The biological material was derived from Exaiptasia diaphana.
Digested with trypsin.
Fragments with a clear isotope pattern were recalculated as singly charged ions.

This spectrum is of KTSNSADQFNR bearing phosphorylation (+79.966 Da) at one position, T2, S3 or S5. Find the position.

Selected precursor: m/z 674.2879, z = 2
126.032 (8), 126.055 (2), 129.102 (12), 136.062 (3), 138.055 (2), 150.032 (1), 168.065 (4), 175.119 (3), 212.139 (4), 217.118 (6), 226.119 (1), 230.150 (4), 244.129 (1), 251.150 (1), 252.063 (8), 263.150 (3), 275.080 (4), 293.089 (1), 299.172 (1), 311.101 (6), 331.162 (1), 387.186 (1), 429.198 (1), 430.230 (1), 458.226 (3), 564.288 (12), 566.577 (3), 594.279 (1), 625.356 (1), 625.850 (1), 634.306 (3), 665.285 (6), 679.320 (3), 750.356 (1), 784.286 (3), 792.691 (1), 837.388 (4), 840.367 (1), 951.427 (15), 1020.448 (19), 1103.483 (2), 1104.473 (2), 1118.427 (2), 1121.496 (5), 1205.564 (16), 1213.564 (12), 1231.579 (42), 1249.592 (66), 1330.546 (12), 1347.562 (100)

Modification site S3, peptide KTS[Phospho]NSADQFNR. There is a fit between b2 at 230.150 and y9 at 1118.427 and S3, and none between b2 at 230.150 and y9 at 1118.427 and T2. On the basis of y7 at 837.388 and y8 at 951.427, the site that fits is S3, not S5.

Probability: 99%
Marked peaks: 175.119 = y1 | 564.288 = y4 | 679.320 = y5 | 750.356 = y6 | 837.388 = y7 | 951.427 = y8 | 1118.427 = y9 | 230.150 = b2 | 784.286 = b7 | 1020.448 = y9-H3PO4 | 1121.496 = y10-H3PO4 | 212.139 = b2-H2O | 299.172 = b3-H3PO4 | 665.285 = prec-H2O++ | 1347.562 = prec